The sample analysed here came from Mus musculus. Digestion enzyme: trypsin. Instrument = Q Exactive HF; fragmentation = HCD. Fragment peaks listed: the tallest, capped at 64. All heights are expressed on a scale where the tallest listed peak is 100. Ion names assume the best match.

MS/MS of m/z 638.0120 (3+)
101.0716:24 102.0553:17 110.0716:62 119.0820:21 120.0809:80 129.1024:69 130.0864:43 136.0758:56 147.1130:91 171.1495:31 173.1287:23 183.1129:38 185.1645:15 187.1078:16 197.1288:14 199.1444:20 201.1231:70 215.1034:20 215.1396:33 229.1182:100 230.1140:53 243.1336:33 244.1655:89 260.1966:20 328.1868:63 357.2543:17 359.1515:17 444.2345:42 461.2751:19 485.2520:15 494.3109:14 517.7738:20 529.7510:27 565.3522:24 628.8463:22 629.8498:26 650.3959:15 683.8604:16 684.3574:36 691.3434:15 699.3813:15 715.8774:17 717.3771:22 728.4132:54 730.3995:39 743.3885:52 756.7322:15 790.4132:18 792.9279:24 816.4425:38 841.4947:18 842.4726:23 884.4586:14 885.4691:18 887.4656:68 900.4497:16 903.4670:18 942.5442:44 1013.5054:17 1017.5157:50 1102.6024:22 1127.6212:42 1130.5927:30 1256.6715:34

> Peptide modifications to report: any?
No.

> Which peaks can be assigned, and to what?
147.1130 [y1], 244.1655 [y2], 357.2543 [y3], 494.3109 [y4], 565.3522 [y5], 728.4132 [y6], 841.4947 [y7], 942.5442 [y8], 1127.6212 [y10], 1256.6715 [y11], 628.8463 [y11(2+)], 743.3885 [y13(2+)], 792.9279 [y14(2+)], 842.4726 [y15(2+)], 229.1182 [b2], 328.1868 [b3], 129.1024 [y1-H2O], 130.0864 [y1-NH3], 683.8604 [y12-H2O(2+)], 684.3574 [y12-NH3(2+)], 201.1231 [a2], 171.1495 [VV-CO internal], 187.1078 [DV-CO internal], 197.1288 [TL-H2O internal], 199.1444 [VV internal], 215.1034 [DV internal], 215.1396 [TL internal], 230.1140 [TQ internal], 485.2520 [LYAH internal], 101.0716 [immonium Q], 102.0553 [immonium E], 110.0716 [immonium H], 136.0758 [immonium Y]

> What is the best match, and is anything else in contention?
LDVVTQEGQTLYAHLPK
ID confidence: confident

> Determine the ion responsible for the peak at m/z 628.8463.
m/z 628.8463 = y11(2+); the last 11 residues (EGQTLYAHLPK), charge 2+.

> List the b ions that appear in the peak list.
b2 and b3.

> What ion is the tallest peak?
m/z 229.1182 represents b2, namely the first 2 residues (LD), charge 1+.

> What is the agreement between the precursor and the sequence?
The computed m/z is 638.0107; the error is therefore +2.1 ppm.